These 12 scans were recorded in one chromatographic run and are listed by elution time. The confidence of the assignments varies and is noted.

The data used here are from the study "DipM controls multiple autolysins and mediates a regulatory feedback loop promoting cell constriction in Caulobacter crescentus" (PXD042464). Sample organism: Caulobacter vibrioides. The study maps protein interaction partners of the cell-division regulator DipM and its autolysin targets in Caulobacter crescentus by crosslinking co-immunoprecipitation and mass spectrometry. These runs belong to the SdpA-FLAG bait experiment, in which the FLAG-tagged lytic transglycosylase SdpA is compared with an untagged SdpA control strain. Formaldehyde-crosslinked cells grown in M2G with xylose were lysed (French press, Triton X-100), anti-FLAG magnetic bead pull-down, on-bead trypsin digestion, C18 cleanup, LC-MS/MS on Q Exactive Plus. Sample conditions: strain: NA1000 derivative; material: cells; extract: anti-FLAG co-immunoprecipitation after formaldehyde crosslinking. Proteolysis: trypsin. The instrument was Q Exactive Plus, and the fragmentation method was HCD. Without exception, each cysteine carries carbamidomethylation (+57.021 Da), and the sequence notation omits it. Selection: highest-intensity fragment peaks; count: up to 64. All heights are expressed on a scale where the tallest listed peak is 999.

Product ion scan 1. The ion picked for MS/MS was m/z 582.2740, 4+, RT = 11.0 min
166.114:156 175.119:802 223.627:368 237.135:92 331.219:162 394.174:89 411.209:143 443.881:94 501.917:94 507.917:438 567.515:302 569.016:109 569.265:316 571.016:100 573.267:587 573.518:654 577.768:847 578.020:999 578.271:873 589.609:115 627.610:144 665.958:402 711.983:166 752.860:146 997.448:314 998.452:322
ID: SAPRPGGGAMDRRPDEDDDRR, probability 90%
PTMs: none; Molecular formula: C90H148N36O35S; Observed mass: 2325.067 Da; Residues whose order the peaks leave open: S1-D11, R12-D15, E16-D18
Annotated peaks: [(578.020, "prec-NH3++++"), (578.271, "prec-NH3++++ 13C"), (577.768, "prec-H2O++++"), (175.119, "y1"), (507.917, "b15+++"), (665.958, "b19+++"), (223.627, "y3++"), (998.452, "b11 13C"), (997.448, "b11"), (331.219, "y2"), (166.114, "y2++"), (752.860, "b15-NH3++"), (627.610, "b18+++"), (443.881, "y10+++"), (394.174, "y6-H2O++")]

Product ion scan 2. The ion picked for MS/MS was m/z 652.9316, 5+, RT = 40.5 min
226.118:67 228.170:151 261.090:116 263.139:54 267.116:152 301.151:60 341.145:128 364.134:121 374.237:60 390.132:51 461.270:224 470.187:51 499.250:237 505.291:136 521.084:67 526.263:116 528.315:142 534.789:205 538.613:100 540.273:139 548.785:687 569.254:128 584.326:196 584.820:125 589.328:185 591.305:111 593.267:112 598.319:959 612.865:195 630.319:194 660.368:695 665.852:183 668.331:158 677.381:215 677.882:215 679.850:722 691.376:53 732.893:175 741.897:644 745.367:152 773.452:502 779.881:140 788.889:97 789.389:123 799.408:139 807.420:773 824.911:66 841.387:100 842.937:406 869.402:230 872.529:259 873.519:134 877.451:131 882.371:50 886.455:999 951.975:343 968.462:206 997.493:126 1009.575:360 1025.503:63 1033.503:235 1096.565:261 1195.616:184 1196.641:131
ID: VKDGKPQDEVVYMSAMEESKHVIAQSNIK, probability 99%
PTMs: none; Molecular formula: C140H230N38O47S2; Observed mass: 3259.622 Da; Residues whose order the peaks leave open: V1-K2, D3-K5, P6-E9, S19-K20, N27-K29
Annotated peaks: [(886.455, "y16++"), (598.319, "b11++"), (807.420, "y14++"), (679.850, "b12++"), (660.368, "y6"), (548.785, "b10++"), (741.897, "y13++"), (773.452, "y7"), (842.937, "y15++"), (1009.575, "y9"), (951.975, "y17++"), (1096.565, "b10"), (872.529, "y8"), (499.250, "b9++"), (1033.503, "y18++"), (461.270, "y4"), (677.882, "y12++ 13C"), (677.381, "y12++"), (612.865, "y11++"), (589.328, "y5"), (1195.616, "b11"), (732.893, "y13-H2O++"), (745.367, "b13++"), (228.170, "b2"), (528.315, "b5"), (779.881, "b14-H2O++"), (540.273, "b10-NH3++"), (505.291, "y9++"), (877.451, "y16-H2O++"), (341.145, "internal-PQD"), (569.254, "internal-PQDEV"), (997.493, "b9"), (789.389, "b14++ 13C"), (261.090, "internal-ME"), (526.263, "b14+++"), (591.305, "y16+++"), (538.613, "y14+++"), (788.889, "b14++"), (226.118, "internal-PQ"), (374.237, "y3"), (301.151, "internal-KDG"), (263.139, "internal-VY"), (390.132, "internal-MEE"), (470.187, "internal-PQDE")]

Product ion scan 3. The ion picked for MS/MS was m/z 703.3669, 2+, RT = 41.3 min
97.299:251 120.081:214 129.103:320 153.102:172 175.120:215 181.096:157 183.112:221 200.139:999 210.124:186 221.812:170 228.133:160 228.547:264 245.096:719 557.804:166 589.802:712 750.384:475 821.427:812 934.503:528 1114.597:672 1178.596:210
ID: QVPM(+15.99)IAFTAAGGAR, probability 90%
PTMs: oxidation on M4; Molecular formula: C61H100N18O18S; Observed mass: 1404.719 Da; Residues whose order the peaks leave open: Q1-V2, P3-M4, F7-A13
Annotated peaks: [(200.139, "a2"), (821.427, "y9"), (245.096, "internal-PM(+15.99)"), (589.802, "y12++"), (1114.597, "y12-CH4SO"), (934.503, "y10"), (750.384, "y8"), (175.120, "y1"), (120.081, "immonium F"), (1178.596, "y12"), (210.124, "b2-H2O"), (557.804, "y12-CH4SO++"), (228.133, "b2")]

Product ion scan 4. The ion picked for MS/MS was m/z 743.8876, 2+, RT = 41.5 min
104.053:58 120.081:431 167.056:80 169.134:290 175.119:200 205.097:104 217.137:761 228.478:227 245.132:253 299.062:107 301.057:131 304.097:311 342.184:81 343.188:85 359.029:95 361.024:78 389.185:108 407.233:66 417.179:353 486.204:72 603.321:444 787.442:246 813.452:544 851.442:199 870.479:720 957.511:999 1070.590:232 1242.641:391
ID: IMGDLSGPLGGGVSAR, probability 90%
PTMs: none; Molecular formula: C62H107N19O21S; Observed mass: 1485.761 Da; Residues whose order the peaks leave open: I1-M2, G3-D4, P8-L9, G10-A15
Annotated peaks: [(957.511, "y11"), (217.137, "a2"), (870.479, "y10"), (813.452, "y9"), (603.321, "y7"), (1242.641, "y14"), (417.179, "b4"), (304.097, "internal-MGD"), (245.132, "b2"), (1070.590, "y12"), (175.119, "y1"), (389.185, "a4"), (407.233, "y9++"), (104.053, "immonium M")]

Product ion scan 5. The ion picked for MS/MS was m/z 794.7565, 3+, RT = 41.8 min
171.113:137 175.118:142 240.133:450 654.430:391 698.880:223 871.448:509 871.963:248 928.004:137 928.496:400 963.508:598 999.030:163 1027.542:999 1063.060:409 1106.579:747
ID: GISAGAALMVDRDNDKNPVVALR, probability 90%
PTMs: none; Molecular formula: C100H172N32O33S; Observed mass: 2381.248 Da; Residues whose order the peaks leave open: G1-I2, M9-D11, R12-N17, P18-L22
Annotated peaks: [(1027.542, "y19++"), (1106.579, "y21++"), (963.508, "y17++"), (871.448, "y15++"), (240.133, "b3-H2O"), (1063.060, "y20++"), (654.430, "y6"), (698.880, "y12++"), (999.030, "y18++"), (175.118, "y1"), (171.113, "b2"), (928.004, "y16++")]

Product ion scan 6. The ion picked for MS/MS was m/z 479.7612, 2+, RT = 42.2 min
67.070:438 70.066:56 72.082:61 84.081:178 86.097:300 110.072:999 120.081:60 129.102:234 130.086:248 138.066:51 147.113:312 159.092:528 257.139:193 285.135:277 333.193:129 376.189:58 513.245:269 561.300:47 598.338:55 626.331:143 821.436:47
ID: HFIDLWK, probability 99%
PTMs: none; Molecular formula: C48H67N11O10; Observed mass: 957.508 Da; Residues whose order the peaks leave open: H1-F2
Annotated peaks: [(110.072, "immonium H"), (159.092, "immonium W"), (147.113, "y1"), (86.097, "immonium L/I"), (285.135, "b2"), (513.245, "b4"), (130.086, "y1-NH3"), (129.102, "y1-H2O"), (257.139, "a2"), (84.081, "immonium K-NH3"), (626.331, "b5"), (333.193, "y2"), (120.081, "immonium F"), (376.189, "internal-FID"), (598.338, "a5"), (561.300, "y4")]

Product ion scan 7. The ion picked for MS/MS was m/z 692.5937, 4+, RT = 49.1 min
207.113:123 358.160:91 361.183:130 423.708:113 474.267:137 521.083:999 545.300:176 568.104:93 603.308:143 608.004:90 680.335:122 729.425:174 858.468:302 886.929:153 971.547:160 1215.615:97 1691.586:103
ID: VHDATGVTTIFVTHDQEEALELADR, probability 60%
Observed mass: 2766.346 Da
Annotated peaks: [(886.929, "y15++"), (603.308, "y5"), (474.267, "y4"), (361.183, "y3"), (680.335, "b7")]

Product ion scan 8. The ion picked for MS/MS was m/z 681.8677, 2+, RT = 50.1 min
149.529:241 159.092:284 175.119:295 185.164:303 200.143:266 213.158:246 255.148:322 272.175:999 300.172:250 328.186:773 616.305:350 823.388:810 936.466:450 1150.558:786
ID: VLDVLADEGYIR, probability 90%
PTMs: none; Molecular formula: C61H99N15O20; Observed mass: 1361.721 Da; Residues whose order the peaks leave open: V1-L2, A6-I11
Annotated peaks: [(823.388, "y7"), (1150.558, "y10"), (328.186, "b3"), (936.466, "y8"), (185.164, "a2"), (175.119, "y1"), (213.158, "b2")]

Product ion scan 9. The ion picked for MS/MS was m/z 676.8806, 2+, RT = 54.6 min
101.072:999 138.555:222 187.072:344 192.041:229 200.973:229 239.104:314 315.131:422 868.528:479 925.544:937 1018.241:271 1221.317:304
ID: DAQLGPLLIAADR, probability 90%
PTMs: none; Molecular formula: C59H101N17O19; Observed mass: 1351.747 Da; Residues whose order the peaks leave open: D1-A2, P6-R13
Annotated peaks: [(101.072, "immonium Q"), (925.544, "y9"), (868.528, "y8"), (315.131, "b3"), (187.072, "b2")]

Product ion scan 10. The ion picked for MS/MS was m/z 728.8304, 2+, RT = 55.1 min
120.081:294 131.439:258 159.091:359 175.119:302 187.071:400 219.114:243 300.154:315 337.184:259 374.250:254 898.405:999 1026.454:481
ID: EGLMQAFDDFQR, probability 90%
PTMs: none; Molecular formula: C63H93N17O21S; Observed mass: 1455.646 Da; Residues whose order the peaks leave open: E1-G2, A6-Q11
Annotated peaks: [(898.405, "y7"), (1026.454, "y8"), (187.071, "b2"), (300.154, "b3"), (175.119, "y1"), (120.081, "immonium F"), (219.114, "internal-AF")]

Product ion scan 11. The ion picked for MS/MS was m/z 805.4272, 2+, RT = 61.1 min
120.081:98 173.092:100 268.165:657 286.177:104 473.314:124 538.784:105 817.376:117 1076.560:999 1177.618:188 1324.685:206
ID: ATIFTPDDYLGGVIK, probability 90%
PTMs: none; Molecular formula: C75H116N16O23; Observed mass: 1608.840 Da; Residues whose order the peaks leave open: A1-T2, P6-L10, G11-K15
Annotated peaks: [(1076.560, "y10"), (268.165, "b3-H2O"), (1324.685, "y12"), (1177.618, "y11"), (473.314, "y5"), (538.784, "y10++"), (286.177, "b3"), (173.092, "b2"), (120.081, "immonium F")]

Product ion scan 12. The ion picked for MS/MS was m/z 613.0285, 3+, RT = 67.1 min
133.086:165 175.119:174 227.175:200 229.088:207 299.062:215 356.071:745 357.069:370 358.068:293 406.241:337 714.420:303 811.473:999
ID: LLVVAGTPFGAPGAANLLR, probability 60%
Observed mass: 1836.064 Da
Annotated peaks: [(811.473, "y8"), (406.241, "y8++"), (714.420, "y7"), (227.175, "b2"), (175.119, "y1")]